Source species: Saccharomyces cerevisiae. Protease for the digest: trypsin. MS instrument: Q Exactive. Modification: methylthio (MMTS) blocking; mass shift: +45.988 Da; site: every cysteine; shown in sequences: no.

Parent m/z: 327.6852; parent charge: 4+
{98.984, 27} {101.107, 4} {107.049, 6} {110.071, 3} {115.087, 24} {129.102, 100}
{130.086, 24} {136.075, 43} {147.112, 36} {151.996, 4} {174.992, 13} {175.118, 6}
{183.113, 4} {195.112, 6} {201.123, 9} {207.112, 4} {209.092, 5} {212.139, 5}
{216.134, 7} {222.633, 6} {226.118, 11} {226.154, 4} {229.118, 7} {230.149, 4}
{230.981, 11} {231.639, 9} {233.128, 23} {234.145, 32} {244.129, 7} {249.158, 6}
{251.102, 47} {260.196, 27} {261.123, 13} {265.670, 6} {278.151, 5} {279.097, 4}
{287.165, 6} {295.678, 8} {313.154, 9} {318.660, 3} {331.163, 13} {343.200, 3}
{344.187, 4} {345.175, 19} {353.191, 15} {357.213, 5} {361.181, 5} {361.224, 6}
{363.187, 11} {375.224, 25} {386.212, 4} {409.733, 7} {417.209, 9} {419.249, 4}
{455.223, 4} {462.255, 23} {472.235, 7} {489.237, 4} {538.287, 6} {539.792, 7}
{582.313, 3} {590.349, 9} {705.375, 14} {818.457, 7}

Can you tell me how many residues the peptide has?
The peptide has 11 residues.

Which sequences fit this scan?
TKPYLDKVESK
Conf.: high

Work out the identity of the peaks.
129.102: y1-H2O | 136.075: Y immonium | 147.112: y1 | 234.145: y2 | 130.086: y1-NH3 | 462.255: y4 | 345.175: y3-H2O | 353.191: y6(2+) | 705.375: y6 | 363.187: y3 | 590.349: y5 | 295.678: y5(2+) | 409.733: y7(2+) | 818.457: y7 | 216.134: y2-H2O | 539.792: y9(2+) | 287.165: y5-NH3(2+) | 212.139: b2-H2O | 357.213: internal-LDK | 101.107: K immonium | 230.149: b2 | 344.187: y6-H2O(2+) | 343.200: internal-DKV

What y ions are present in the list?
y1, y2, y3, y4, y5, y6, y7 and y9.

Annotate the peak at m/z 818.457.
The ion y7 accounts for m/z 818.457: the last 7 residues (LDKVESK), charge 1+.

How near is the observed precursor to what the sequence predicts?
Calc. m/z 327.6856, error -1.2 ppm.

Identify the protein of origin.
Reticulon-like protein 1 (RTN1, Q04947), residues 197 to 207.